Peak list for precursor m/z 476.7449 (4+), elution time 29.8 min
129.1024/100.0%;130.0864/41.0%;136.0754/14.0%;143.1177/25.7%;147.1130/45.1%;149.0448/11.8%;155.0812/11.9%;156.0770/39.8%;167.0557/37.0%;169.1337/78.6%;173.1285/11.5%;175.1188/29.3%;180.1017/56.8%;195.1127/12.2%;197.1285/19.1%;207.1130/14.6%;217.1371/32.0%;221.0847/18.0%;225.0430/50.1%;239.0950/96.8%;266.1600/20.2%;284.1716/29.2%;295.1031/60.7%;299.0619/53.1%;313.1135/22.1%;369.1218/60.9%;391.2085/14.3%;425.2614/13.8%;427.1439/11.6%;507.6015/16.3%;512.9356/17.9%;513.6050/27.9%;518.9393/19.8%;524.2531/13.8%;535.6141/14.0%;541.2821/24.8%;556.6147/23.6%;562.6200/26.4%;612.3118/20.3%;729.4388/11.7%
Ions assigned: 147.1130: y1 +K, 284.1716: y2 +H, 207.1130: y3++ +E, 541.2821: y4 +Q, 612.3118: y5 +A, 129.1024: y1-H2O, 130.0864: y1-NH3, 266.1600: y2-H2O, 524.2531: y4-NH3, 143.1177: a1
Sequence: [Carbamidomethyl]-LMSFRPIKM[Oxidation]DAQEHK
Posterior probability: 20%
Also possible: [Carbamidomethyl]-LM[Oxidation]SFRPIKMDAQEHK (10%)

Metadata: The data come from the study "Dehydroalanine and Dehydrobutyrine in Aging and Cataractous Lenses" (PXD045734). Biological source: Homo sapiens. Conditions of this sample: material: lens fiber cells; extract: urea-insoluble fraction; lens region: cortex. Digestion of the proteins employed trypsin. How were the spectra acquired? On Q Exactive, using HCD.